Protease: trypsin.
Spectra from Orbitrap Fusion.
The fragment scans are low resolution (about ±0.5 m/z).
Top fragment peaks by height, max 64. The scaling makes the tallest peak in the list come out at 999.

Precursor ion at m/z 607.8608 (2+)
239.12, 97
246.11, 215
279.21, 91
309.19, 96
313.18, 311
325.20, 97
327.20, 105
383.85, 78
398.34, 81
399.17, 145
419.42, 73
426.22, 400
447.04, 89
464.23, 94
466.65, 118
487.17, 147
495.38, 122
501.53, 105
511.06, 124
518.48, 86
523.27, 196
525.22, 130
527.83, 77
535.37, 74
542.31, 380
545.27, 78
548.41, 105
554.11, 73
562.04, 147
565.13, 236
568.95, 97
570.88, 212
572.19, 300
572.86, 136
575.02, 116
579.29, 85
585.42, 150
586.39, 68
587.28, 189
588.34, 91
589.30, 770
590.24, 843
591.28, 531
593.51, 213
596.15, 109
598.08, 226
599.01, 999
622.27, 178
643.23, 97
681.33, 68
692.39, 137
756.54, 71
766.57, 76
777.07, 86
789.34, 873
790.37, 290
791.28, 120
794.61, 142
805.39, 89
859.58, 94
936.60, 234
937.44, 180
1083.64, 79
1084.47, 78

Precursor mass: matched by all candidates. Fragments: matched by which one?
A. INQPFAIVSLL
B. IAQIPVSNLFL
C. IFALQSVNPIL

IAQIPVSNLFL (B).

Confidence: almost certain
Identified fragments:
mz,ion
279.21,y2
313.18,b3
398.34,a4
426.22,b4
523.27,b5
593.51,y5
599.01,precursor-18^2+
622.27,b6
681.33,a7
692.39,y6
789.34,y7
790.37,y7 isotope
805.39,b8-18
936.60,b9
937.44,b9 isotope